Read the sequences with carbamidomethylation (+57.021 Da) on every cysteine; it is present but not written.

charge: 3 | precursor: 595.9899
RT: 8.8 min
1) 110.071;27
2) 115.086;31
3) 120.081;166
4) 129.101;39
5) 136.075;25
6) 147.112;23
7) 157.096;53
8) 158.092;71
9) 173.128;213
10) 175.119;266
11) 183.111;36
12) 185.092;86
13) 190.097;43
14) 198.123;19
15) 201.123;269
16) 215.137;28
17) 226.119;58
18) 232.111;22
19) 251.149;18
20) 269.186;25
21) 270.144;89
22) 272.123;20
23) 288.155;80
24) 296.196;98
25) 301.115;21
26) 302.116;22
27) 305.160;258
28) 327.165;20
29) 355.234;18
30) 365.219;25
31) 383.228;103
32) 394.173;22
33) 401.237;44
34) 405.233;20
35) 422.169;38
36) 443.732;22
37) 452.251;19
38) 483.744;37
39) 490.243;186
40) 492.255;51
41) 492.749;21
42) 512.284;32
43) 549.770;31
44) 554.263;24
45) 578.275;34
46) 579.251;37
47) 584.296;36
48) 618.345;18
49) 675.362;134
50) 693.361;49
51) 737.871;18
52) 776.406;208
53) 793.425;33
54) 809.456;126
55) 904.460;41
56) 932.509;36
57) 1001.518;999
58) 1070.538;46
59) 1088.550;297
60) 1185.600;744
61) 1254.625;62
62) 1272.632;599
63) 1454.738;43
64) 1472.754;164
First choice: LSLSLSPSPQTGKPSMR
Confidence: very strong, 99%
Competing matches: -
Modifications: none
Precursor mass error: +1.3 ppm
Explained intensity: 81%
Cleavages seen: 13 of 16
Residues the ladder does not order: L1-S2, P14-M16
Peaks accounted for: 157.096 internal SP-CO, 158.092 y1-NH3, 173.128 a2, 175.119 y1, 183.111 b2-H2O, 185.092 internal SP, 198.123 internal PQ-CO, 201.123 b2, 226.119 internal PQ, 270.144 internal SLS-H2O, 272.123 internal SPS, 288.155 internal SLS, 296.196 b3-H2O, 327.165 internal PQT, 383.228 b4-H2O, 401.237 b4, 443.732 y8-H2O^2+, 490.243 y4, 492.255 y9-H2O^2+, 492.749 y9-NH3^2+, 512.284 internal PQTGK, 584.296 y11-H2O^2+, 618.345 y5, 675.362 y6, 693.361 y13^2+, 776.406 y7, 793.425 y15^2+, 904.460 y8, 1001.518 y9, 1070.538 y10-H2O, 1088.550 y10, 1185.600 y11, 1254.625 y12-H2O, 1272.632 y12, 1454.738 y14-H2O, 1472.754 y14

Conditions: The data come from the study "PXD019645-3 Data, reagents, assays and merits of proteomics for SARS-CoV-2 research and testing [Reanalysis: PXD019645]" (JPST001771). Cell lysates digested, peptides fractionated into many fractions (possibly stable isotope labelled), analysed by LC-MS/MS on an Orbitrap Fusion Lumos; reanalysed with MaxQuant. Sample conditions: material: cells. The proteins underwent trypsin digestion. The spectra were recorded on Orbitrap Fusion Lumos.